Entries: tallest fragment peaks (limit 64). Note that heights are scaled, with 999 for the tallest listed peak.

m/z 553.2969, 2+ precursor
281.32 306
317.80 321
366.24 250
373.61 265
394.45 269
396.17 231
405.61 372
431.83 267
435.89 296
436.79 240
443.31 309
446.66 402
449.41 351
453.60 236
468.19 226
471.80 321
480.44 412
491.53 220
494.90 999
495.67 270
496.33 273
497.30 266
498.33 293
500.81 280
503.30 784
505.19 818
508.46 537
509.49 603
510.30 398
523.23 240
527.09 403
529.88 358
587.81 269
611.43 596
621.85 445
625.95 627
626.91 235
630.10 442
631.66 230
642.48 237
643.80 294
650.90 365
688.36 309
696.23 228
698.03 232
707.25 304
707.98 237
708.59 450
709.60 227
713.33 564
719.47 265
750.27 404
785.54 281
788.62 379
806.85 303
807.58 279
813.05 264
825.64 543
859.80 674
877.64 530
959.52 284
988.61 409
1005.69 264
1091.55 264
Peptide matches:
  DIAPTLTLYV (confidence 0.99)
Chemical formula: C52H84N10O16
Mass error: -24.8 ppm
Explained intensity: 14%
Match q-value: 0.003
Order not fixed by the main ion series: D1-I2, A3-T5
Labelled peaks: 281.32: y2 | 394.45: y3 | 498.33: b5 | 611.43: b6 | 807.58: b8-18 | 825.64: b8 | 877.64: y8 | 988.61: b9

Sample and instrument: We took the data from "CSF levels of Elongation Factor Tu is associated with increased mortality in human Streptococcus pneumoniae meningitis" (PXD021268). Taxon: Homo sapiens. Sample details: material: cerebrospinal fluid; clinical group: pneumococcal meningitis; time: hospital admission, before antibiotics. The protease here was trypsin. Instrument: LTQ Orbitrap; fragmentation: CID. Fragment m/z values are accurate only to about 0.5.